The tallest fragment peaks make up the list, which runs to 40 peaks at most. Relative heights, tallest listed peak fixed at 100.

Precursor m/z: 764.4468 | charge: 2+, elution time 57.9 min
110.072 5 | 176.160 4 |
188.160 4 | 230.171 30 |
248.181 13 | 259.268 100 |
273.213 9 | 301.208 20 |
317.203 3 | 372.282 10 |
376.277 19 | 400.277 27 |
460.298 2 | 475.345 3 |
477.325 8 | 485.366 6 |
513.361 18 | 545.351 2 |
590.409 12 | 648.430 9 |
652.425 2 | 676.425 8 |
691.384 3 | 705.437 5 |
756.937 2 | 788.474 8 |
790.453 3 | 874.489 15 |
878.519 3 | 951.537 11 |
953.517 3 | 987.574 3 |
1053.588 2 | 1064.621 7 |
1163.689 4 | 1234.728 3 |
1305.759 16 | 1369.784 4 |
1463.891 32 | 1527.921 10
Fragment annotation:
mz,ion
376.277,y1
477.325,y2
590.409,y3
705.437,y4
301.208,b1
400.277,b2
513.361,b3
676.425,b4
460.298,y2-17
788.474,y5-64
951.537,y6-64
1064.621,y7-64
1163.689,y8-64
874.489,b6-64
987.574,b7-64
273.213,a1
372.282,a2
485.366,a3
648.430,a4
230.171,intact tag
Candidates:
* (tmt)-AVIYM(ox)DITK(tmt), 99%
Modifications: a TMT 6/10/11-plex tag on the N-terminus, oxidation on M5 and a TMT 6/10/11-plex tag on K9
Precursor error: +0.4 ppm
Share of listed intensity explained: 52%
Cleavages seen: 8 of 8
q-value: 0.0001
Source protein: Sporulation protein YpeB (ypeB, P38490)
Position in protein: 265-273
Observed mass: 1526.879 Da
Stretches of unproven order: none

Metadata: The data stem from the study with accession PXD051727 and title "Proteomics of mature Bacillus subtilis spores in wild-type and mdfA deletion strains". The sample originates from Bacillus subtilis PY79. Experimental condition: strain: PY79; material: mature spores; extract: high pH reversed-phase peptide fraction; fraction: 6. Proteins were proteolysed with trypsin. The measurements were made on Orbitrap Fusion.